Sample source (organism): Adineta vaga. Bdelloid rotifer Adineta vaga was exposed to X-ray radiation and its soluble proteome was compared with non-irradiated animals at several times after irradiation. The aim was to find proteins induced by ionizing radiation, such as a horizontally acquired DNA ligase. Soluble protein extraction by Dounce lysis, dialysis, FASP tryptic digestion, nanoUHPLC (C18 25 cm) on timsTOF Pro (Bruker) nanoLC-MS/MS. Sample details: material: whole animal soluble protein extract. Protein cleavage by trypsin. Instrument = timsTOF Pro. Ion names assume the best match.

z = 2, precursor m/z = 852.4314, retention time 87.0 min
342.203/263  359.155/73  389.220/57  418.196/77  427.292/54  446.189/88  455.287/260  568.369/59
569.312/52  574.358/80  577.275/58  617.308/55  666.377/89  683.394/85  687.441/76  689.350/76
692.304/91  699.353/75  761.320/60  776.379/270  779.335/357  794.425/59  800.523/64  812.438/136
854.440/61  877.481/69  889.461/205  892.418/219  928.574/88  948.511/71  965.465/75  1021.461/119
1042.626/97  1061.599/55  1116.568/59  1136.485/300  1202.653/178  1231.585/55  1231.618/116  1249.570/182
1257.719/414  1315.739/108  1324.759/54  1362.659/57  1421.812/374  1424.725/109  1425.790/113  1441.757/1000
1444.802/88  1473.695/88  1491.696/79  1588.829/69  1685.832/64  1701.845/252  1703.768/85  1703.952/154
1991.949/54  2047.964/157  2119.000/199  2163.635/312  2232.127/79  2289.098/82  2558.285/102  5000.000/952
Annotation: y6 = 779.335 | y9 = 1136.485 | b3 = 342.203 | b4 = 455.287 | y7 = 892.418 | y10 = 1249.570 | b7 = 812.438 | y8 = 1021.461 | y5 = 692.304 | y12-H2O = 1473.695 | b6 = 683.394 | y12 = 1491.696 | y6-H2O = 761.320 | b7-H2O = 794.425 | b5 = 568.369 | y4 = 577.275 | y11 = 1362.659 | a4 = 427.292
Ranked matches:
* IVEILDEISDEIC(+57.02)R 0.99
Modifications: carbamidomethylation on C13 | Calculated monoisotopic mass: 1702.8448 Da | Mass error: +2.1 ppm | Explained intensity: 26% | Bonds covered: 9 of 13 | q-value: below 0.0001 | Order not shown by the fragments: I1-V2, E11-R14